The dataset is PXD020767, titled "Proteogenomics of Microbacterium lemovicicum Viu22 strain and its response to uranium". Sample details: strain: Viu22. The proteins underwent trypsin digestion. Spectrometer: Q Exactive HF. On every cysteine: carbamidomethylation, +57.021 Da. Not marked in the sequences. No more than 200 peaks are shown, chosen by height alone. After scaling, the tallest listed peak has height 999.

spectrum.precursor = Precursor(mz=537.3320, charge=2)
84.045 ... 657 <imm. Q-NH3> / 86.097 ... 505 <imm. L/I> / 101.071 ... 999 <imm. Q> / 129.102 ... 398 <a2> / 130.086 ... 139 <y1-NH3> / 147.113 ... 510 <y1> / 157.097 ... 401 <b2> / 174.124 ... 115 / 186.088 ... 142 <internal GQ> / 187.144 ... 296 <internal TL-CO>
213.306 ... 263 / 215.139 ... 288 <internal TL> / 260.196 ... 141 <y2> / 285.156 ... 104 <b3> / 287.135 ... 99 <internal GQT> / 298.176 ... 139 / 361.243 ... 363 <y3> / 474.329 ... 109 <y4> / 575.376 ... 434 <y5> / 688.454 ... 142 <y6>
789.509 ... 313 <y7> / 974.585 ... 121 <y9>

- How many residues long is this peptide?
  Residues: 10.

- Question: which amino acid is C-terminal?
  Lysine (K).

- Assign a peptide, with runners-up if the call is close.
  VGQTLTLTLK
Posterior probability: 0.99

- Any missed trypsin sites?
  Zero.

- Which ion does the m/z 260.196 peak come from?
  m/z 260.196, ion y2, the last 2 residues (LK), charge 1+.